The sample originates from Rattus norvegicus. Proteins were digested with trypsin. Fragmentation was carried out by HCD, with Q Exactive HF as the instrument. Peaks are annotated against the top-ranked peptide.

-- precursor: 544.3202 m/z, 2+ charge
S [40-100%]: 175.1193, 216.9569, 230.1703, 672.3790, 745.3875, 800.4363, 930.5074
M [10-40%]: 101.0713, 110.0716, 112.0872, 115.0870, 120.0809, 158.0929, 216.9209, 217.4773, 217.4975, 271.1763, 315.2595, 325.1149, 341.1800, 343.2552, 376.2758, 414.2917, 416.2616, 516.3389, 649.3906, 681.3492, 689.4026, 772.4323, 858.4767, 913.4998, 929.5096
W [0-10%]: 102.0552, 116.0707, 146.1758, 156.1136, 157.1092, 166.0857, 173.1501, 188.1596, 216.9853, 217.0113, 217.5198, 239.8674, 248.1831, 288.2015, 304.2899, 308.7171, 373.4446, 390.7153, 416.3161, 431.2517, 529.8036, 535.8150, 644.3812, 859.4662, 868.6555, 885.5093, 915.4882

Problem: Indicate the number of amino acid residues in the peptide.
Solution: A total of 7 residues.

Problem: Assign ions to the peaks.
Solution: imm Q = 101.07; imm E = 102.06; imm R-NH3 = 112.09; y1-H2O = 157.11; y1-NH3 = 158.09; y1 = 175.12; tag ion = 230.17; y2-NH3 = 271.18; y2 = 288.20; a1 = 315.26; b1 = 343.26; b2 = 414.29; y3 = 416.26; a4 = 644.38; b4 = 672.38; y6 = 745.39; b5 = 800.44

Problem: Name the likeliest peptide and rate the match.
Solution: [+229.1629]-LAEEQLR (prob. 0.85)

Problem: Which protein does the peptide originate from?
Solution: Arginine and glutamate-rich protein 1 (Arglu1, Q5BJT0), residues 217 to 223; the same sequence is also encoded elsewhere (other genes: 1).

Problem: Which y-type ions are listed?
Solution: y1, y2, y3 and y6.

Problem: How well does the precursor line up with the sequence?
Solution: The calculated value is m/z 544.3191, and the resulting error is +2.1 ppm.